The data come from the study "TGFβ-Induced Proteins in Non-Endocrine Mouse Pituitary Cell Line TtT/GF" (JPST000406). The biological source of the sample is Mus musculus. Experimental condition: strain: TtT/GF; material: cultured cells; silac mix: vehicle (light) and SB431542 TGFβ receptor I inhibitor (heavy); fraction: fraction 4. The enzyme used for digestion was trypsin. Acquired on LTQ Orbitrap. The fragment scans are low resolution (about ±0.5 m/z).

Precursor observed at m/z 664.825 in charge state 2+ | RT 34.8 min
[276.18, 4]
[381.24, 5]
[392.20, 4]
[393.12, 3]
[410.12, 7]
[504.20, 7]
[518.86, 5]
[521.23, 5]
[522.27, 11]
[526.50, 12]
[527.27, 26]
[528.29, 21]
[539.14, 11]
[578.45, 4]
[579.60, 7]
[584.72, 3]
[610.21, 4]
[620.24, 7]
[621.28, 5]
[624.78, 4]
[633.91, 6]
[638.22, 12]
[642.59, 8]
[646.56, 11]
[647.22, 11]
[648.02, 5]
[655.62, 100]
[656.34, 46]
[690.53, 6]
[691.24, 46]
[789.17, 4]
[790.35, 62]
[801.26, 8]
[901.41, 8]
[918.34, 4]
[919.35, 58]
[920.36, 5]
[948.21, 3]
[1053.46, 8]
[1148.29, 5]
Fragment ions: 381.24 is y3, 691.24 is y5, 790.35 is y6, 919.35 is y7, 1053.46 is y8, 527.27 is y8^2, 584.72 is y9^2, 410.12 is b3, 539.14 is b4, 638.22 is b5, 801.26 is b6, 948.21 is b7, 1148.29 is b9, 901.41 is y7-H2O, 521.23 is b4-H2O, 522.27 is b4-NH3, 620.24 is b5-H2O, 610.21 is a5, 655.62 is precursor-H2O^2
Top hit: C[Carbamidomethyl]DK[Label:13C(6)]EVYFAER[Label:13C(6)] (0.99)
Formula: C45[13C]12H85N15O19S
Calculated mass: 1327.6269 Da
Explained intensity: 68%
Backbone bonds with an ion: 8 of 9
Protein's organism: Mus musculus
Residues the ladder does not order: A8-E9